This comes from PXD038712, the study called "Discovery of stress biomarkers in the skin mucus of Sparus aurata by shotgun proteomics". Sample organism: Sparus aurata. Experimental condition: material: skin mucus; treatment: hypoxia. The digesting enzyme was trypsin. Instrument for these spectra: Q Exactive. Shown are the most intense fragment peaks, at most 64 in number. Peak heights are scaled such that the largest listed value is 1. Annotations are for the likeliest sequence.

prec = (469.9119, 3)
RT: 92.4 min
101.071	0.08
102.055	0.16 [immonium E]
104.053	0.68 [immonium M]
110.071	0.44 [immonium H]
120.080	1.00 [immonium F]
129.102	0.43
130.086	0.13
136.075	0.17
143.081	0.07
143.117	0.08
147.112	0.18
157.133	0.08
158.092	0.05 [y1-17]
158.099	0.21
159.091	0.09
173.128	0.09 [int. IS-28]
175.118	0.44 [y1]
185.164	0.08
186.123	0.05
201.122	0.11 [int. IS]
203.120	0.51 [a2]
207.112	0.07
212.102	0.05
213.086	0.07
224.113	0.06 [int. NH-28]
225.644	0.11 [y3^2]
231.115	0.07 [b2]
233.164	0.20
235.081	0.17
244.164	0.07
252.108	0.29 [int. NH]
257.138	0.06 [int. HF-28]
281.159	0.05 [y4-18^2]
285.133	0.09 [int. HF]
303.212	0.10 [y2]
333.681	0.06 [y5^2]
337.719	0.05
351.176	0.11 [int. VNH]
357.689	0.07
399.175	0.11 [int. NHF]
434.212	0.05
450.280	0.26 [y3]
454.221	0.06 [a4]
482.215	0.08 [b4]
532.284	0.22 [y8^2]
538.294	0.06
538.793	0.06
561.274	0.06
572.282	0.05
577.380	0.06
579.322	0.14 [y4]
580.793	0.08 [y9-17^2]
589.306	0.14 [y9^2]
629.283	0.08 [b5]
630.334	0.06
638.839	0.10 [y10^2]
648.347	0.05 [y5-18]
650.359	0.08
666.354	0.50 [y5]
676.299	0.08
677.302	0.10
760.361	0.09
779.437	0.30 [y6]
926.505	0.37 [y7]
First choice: MVNHFISEFKR (0.99)
Chemical formula: C64H98N18O16S
Precursor error: +0.7 ppm
Bond coverage: 10 of 10